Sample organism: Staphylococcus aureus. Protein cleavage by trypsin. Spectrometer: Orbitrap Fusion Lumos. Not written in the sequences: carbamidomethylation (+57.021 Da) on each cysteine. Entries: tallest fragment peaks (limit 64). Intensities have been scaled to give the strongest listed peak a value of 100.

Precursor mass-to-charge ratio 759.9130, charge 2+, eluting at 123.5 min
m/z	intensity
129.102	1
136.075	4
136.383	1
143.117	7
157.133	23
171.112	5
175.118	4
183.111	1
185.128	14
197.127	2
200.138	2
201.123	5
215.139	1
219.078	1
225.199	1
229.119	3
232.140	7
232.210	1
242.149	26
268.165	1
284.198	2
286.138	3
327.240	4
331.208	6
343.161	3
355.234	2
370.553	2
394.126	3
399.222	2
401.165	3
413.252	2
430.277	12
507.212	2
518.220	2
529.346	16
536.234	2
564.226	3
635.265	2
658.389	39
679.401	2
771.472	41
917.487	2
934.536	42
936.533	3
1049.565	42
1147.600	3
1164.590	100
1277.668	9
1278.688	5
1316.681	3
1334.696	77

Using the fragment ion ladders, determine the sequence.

Precursor (2+) at m/z 759.9130: neutral mass 1517.811 Da.

Starting from water plus a proton (19.018), the y series reads from the C-terminus:
y1 175.118: +156.100 = R
y2 232.140: +57.022 = G
y3 331.208: +99.068 = V
y4 430.277: +99.069 = V
y5 529.346: +99.069 = V
y6 658.389: +129.043 = E
y7 771.472: +113.083 = L/I
y8 934.536: +163.064 = Y
y9 1049.565: +115.029 = D
y10 1164.590: +115.025 = D
y11 1277.668: +113.078 = L/I
y12 1334.696: +57.028 = G
From the last y ion up to MH+: 184.12 = a gap consistent with A + L/I

b fragments, read from the N-terminus, starting with one proton (1.007):
b2 185.128: +184.121 = a gap consistent with A + L/I
b3 242.149: +57.021 = G
b4 355.234: +113.085 = L/I

So far the sequence reads <gap 184.121>GLDDYLEVVVGR, with masses in place of the unread parts. L is written for L/I.

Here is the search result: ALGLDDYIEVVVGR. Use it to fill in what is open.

184.121 = AL (calculated 184.121)
Whole peptide: calculated 1517.809 Da, measured 1517.811.

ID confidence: near certain, 99%
Marked peaks: imm Y (136.075), internal LG-28 (143.117), a2 (157.133), internal LG (171.112), y1 (175.118), b2 (185.128), internal LD-28 (201.123), internal LD (229.119), y2 (232.140), b3 (242.149), internal LGL (284.198), internal GLD (286.138), a4 (327.240), y3 (331.208), b4 (355.234), internal DDY (394.126), internal LGLD (399.222), internal GLDD (401.165), y4-17 (413.252), y4 (430.277), internal LDDY (507.212), y5 (529.346), y6 (658.389), y7 (771.472), y8 (934.536), y9 (1049.565), y10 (1164.590), y11 (1277.668), y12-18 (1316.681), y12 (1334.696)